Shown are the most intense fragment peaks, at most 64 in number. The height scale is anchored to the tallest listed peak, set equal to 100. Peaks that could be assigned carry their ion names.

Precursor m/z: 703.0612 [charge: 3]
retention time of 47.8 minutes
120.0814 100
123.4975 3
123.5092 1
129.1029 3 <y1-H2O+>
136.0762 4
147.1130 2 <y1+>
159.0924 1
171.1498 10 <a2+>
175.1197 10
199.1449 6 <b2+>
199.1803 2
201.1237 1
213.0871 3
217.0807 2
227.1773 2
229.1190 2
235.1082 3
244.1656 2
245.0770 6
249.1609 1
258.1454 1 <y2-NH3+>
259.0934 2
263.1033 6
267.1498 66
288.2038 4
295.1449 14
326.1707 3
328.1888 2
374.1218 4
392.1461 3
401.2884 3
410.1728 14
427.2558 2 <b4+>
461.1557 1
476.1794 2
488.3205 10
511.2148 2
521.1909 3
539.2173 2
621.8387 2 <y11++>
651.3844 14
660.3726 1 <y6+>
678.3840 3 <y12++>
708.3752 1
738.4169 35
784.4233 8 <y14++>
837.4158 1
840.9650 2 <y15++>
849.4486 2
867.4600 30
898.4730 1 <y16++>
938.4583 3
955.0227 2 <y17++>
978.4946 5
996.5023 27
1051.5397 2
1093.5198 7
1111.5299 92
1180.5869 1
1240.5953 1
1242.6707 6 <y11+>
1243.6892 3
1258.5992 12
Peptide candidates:
* VVLDLPDLPEDKLAQSVQK | probable, 90%
Intensity explained: 9%
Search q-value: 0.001
Species: Homo sapiens
Precursor neutral mass: 2106.162 Da

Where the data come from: This one is from Homo sapiens. Proteolysis: trypsin. The spectra come from Orbitrap Fusion Lumos, and fragmentation was by HCD.